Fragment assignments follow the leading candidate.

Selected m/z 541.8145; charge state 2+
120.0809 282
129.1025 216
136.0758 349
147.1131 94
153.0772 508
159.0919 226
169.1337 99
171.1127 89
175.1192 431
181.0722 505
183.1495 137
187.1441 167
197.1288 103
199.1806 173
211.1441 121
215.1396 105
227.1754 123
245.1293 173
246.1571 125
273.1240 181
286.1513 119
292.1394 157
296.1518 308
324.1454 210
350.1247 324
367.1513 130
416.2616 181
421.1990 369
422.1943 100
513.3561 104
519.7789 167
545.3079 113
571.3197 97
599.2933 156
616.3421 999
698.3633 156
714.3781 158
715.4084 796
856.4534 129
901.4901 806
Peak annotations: 175.1192 (y1+ +R), 571.3197 (y5+), 856.4534 (y8+ +AVD), 227.1754 (b2+ +LL), 199.1806 (a2+)
Candidates:
* LLAVDLPEGR (0.90)
Molecular formula: C48H83N13O15 | Protein: Pre-mRNA-splicing factor cwc22 (CWC22, A0ABP0CVC0) | Measured neutral mass: 1081.614 Da | Stretches of unproven order: A3-D5, L6-G9

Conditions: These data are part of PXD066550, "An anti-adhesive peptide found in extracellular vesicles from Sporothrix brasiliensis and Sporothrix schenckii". In terms of species, the sample is from Sporothrix sp. The protease here was trypsin. MS/MS on Orbitrap Exploris 480, fragmentation by HCD.